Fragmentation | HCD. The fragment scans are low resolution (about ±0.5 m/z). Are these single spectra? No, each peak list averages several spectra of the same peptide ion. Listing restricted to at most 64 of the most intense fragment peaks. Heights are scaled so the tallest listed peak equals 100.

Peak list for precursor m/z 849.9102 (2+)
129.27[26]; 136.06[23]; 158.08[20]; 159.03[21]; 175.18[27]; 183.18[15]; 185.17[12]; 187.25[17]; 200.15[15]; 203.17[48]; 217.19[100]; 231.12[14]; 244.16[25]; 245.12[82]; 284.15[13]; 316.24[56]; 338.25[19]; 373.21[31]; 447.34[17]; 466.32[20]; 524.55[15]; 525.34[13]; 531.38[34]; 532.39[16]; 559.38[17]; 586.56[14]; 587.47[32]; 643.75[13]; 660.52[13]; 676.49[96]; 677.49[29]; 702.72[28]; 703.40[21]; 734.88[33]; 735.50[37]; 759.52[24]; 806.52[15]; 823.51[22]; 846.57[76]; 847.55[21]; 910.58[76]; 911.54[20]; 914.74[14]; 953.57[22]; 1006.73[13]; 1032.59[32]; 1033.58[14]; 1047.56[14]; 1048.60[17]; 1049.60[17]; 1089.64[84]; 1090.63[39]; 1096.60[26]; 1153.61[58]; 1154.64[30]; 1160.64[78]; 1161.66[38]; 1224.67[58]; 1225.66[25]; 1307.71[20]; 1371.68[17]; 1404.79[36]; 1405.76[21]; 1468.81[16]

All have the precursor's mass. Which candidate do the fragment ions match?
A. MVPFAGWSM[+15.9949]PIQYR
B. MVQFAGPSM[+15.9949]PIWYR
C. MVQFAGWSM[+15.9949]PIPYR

A, i.e. MVPFAGWSM[+15.9949]PIQYR. Looking at matched b and y ions, we get 13 for A, 6 for B and 5 for C.

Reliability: confident
Matched peaks: y5 at 676.49; y7 at 910.58; y9 at 1153.61; y10 at 1224.67; a2 at 203.17; y12 2+ at 734.88; y9 13C at 1154.64; y5 13C at 677.49; y1 at 175.18; y8 at 1096.60; y10 13C at 1225.66; imm(Y) at 136.06; y6 at 823.51; imm(W) at 159.03; y7 13C at 911.54; y3 at 466.32; y1-NH3 at 158.08; y2 at 338.25; y11 at 1371.68; a4 at 447.34; y12 at 1468.81; y6-NH3 at 806.52; b2 at 231.12